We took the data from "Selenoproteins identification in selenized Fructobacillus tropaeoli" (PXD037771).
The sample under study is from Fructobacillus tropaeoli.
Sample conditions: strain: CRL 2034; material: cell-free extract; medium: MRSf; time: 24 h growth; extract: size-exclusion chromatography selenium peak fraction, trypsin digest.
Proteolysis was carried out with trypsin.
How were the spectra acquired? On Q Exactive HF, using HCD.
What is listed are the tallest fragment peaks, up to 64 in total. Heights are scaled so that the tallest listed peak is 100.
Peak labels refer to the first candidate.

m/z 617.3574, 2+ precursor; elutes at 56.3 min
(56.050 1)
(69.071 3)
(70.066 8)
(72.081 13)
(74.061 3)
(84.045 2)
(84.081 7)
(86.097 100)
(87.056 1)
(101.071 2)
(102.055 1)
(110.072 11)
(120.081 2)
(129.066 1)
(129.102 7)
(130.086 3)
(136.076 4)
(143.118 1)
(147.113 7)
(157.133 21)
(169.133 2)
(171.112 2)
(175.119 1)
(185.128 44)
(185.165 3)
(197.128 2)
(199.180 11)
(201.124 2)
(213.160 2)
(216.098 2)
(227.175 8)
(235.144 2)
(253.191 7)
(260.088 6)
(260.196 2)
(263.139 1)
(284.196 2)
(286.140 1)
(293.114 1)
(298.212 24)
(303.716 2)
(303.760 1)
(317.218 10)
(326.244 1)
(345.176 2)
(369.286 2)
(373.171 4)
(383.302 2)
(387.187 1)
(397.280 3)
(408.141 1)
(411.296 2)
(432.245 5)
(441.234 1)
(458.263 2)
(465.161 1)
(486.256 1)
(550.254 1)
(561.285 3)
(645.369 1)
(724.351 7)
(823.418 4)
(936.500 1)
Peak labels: imm L/I at 86.097, b2 at 185.128, b3 at 298.212, a2 at 157.133, imm V at 72.081, internal LL-CO at 199.180, y3 at 317.218, internal LL at 227.175, y1-H2O at 129.102, y6 at 724.351, y1 at 147.113, imm K-NH3 at 84.081, y4 at 432.245, imm Y at 136.076, y7 at 823.418, internal ALLV at 397.280, internal LV-CO at 185.165, y5 at 561.285, y1-NH3 at 130.086, b4 at 411.296, internal LV at 213.160, internal GI at 171.112, y2 at 260.196, imm E-H2O at 84.045, internal VY-CO at 235.144, a4 at 383.302, internal LLV at 326.244, internal GI-CO at 143.118, internal YE at 293.114, internal YED at 408.141, internal VY at 263.139, internal DGI at 286.140, y8 at 936.500, internal YEDG at 465.161, imm E at 102.055
Leading candidate: IALLVYEDGIK
Confidence: very high
Elemental formula: C58H96N12O17
Calculated mass: 1232.7016 Da
Bonds covered: 9 of 10
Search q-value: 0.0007
Protein: Large ribosomal subunit protein uL2 (rplB, A0A3F3HFL8)
Residues: 91-101
Organism: Fructobacillus tropaeoli
Order not fixed by the main ion series: I1-A2